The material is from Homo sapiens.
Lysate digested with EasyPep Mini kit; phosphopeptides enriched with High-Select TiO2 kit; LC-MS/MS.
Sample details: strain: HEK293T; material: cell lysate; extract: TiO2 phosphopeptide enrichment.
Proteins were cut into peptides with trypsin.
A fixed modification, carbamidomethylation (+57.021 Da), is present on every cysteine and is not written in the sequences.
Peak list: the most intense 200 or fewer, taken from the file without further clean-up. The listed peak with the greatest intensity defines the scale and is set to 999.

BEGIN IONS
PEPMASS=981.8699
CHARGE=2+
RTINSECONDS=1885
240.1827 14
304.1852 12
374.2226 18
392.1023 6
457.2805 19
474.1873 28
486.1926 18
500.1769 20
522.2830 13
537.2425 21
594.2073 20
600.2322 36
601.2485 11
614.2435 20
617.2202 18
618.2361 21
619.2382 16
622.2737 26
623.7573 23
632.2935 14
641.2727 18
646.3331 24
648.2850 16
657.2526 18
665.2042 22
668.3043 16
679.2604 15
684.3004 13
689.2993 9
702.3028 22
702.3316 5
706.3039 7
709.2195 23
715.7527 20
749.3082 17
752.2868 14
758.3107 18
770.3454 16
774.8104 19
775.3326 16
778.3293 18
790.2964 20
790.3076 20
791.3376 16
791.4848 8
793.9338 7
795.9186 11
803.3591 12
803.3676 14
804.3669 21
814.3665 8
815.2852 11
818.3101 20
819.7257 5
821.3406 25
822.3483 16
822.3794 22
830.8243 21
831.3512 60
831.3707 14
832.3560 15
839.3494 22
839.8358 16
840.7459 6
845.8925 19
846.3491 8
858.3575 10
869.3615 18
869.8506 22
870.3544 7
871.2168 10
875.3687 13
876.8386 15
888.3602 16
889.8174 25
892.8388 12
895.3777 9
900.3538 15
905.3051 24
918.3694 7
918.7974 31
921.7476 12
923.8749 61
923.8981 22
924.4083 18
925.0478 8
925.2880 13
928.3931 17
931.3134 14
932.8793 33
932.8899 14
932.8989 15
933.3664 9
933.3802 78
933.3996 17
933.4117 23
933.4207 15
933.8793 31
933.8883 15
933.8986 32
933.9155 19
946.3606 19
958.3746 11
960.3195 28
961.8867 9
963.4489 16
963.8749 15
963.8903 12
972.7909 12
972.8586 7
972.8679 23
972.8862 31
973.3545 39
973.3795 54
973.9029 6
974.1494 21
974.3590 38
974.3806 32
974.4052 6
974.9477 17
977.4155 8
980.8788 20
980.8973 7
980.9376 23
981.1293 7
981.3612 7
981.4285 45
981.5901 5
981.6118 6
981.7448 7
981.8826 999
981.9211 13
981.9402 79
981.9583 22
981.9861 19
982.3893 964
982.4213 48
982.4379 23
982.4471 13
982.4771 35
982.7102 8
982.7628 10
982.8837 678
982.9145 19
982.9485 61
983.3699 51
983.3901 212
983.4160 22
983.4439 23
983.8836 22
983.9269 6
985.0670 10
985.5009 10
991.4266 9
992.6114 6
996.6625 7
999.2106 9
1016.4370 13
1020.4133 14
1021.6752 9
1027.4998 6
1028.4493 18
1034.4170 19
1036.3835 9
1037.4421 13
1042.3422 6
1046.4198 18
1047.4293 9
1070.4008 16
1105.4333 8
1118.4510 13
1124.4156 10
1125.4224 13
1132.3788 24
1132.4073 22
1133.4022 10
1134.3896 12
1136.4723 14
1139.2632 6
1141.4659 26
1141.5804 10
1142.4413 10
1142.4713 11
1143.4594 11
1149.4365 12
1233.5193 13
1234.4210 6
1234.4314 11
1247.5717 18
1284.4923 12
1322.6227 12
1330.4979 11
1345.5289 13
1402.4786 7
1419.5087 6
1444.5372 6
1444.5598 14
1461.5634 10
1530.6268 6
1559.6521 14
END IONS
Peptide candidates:
1. LAEDDWTGMES[Phospho]EEENK (confidence 90%)
Elemental formula: C77H116N19O37PS
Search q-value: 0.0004
Source protein: Snurportin-1 (SNUPN, O95149)
Observed mass: 1961.725 Da
Annotated peaks:
* 648.2850 = y5
* 815.2852 = y6
* 1132.3788 = y9
* 617.2202 = y10 2+
* 1419.5087 = y11
* 889.8174 = y14 2+
* 831.3512 = b7
* 888.3602 = b8
* 846.3491 = y7-H3PO4
* 1034.4170 = y9-H3PO4
* 1402.4786 = y11-NH3
* 803.3591 = a7
* 932.8793 = precursor-H3PO4 2+
* 972.8679 = precursor-H2O 2+
* 973.3545 = precursor-NH3 2+
* 832.3560 = b7 isotope